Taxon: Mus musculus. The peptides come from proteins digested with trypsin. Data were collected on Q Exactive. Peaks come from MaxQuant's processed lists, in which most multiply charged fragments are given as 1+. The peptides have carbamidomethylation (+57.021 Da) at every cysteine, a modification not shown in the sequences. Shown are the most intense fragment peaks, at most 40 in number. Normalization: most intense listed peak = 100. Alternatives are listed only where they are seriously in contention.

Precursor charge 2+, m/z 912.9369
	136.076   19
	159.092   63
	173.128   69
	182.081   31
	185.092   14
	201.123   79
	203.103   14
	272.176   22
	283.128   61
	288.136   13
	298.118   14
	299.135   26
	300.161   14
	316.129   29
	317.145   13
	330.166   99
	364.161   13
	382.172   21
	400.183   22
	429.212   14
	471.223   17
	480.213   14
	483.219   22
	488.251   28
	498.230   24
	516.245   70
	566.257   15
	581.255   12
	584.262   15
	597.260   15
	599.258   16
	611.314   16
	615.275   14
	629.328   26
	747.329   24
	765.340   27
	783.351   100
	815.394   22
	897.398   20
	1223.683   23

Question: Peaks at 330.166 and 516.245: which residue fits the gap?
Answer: Peak-to-peak difference 186.079; matches tryptophan (W), residue mass 186.079.

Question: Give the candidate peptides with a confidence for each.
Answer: SLEWIGEINPSTGGTTY [very strong, 99%]

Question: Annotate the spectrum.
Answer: 136.076: imm(Y), 159.092: imm(W), 173.128: a2+, 182.081: y1+, 185.092: int. PS, 201.123: b2+, 203.103: int. TT, 283.128: y2+, 288.136: int. EW-CO, 298.118: int. EW-H2O, 299.135: int. NPS, 316.129: int. EW, 317.145: int. TGGT, 330.166: b3+, 400.183: int. NPST, 429.212: int. LEW, 480.213: y5-H2O+, 488.251: a4+, 498.230: b4-H2O+, 516.245: b4+, 581.255: y6-H2O+, 611.314: b5-H2O+, 629.328: b5+, 765.340: y8-H2O+, 783.351: y8+, 815.394: b7+, 897.398: y9+

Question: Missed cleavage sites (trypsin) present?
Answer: Zero missed sites.